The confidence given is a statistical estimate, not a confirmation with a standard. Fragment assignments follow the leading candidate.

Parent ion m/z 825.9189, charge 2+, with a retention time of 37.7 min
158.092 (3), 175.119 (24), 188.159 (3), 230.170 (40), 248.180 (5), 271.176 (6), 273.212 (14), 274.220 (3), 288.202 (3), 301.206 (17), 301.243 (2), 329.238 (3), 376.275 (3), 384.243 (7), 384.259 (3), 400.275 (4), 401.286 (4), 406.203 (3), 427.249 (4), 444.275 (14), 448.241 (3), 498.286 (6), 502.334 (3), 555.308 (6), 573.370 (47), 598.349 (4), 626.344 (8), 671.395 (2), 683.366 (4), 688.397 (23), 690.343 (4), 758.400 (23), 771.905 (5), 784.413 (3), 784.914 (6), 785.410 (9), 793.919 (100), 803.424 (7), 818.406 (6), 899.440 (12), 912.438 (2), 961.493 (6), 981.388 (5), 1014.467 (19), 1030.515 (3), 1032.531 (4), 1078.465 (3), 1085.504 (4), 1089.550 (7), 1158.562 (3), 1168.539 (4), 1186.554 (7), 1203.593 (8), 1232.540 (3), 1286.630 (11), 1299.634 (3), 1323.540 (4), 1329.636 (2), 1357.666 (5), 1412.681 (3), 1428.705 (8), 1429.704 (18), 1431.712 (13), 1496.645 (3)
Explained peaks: 175.119 y1 +R, 288.202 y2 +I, 401.286 y3 +L, 502.334 y4 +T, 573.370 y5 +A, 688.397 y6 +D, 803.424 y7 +D, 961.493 y9 +GT, 1032.531 y10 +A, 1089.550 y11 +G, 1203.593 y12 +N, 301.206 b1 +[TMT6plex]-A, 448.241 b2 +M[Oxidation], 690.343 b5 +NGA, 1078.465 b9, 158.092 y1-NH3, 271.176 y2-NH3, 384.259 y3-NH3, 785.410 y7-H2O, 1286.630 y13-CH4SO, 384.243 b2-CH4SO, 498.286 b3-CH4SO, 555.308 b4-CH4SO, 626.344 b5-CH4SO, 683.366 b6-CH4SO, 784.413 b7-CH4SO, 899.440 b8-CH4SO, 1014.467 b9-CH4SO, 1085.504 b10-CH4SO, 1186.554 b11-CH4SO, 1232.540 b11-H2O, 1299.634 b12-CH4SO, 273.212 a1, 793.919 precursor-CH4SO^2+, 230.170 whole tag
Call: [TMT6plex]-AM[Oxidation]NGAGTDDATLIR - confident
Elemental formula: C64[13C]4H116N19[15N]O25S
Calculated mass: 1649.8246 Da
Share of listed intensity explained: 72%
Bonds covered: 12 of 13
Residues the ladder does not order: G6-T7

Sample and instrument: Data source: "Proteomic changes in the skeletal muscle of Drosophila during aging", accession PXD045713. Sample: Drosophila melanogaster. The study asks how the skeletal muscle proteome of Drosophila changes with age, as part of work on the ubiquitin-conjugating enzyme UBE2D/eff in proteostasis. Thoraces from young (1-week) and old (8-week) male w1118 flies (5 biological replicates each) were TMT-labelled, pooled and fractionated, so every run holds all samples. Thoraces (50 per sample) homogenised in 8 M urea, LysC/trypsin digestion, TMT 10-plex labelling, pooled, basic pH reverse-phase fractionation, acidic pH C18 nanoLC-MS/MS on Orbitrap Fusion, data-dependent HCD. Sample conditions: run type: fraction series; strain: w1118; material: thorax (skeletal muscle), male; mixed conditions: age 1 week and 8 weeks; fraction: 1. The proteins underwent trypsin digestion. Acquisition details: instrument Orbitrap Fusion, fragmentation HCD.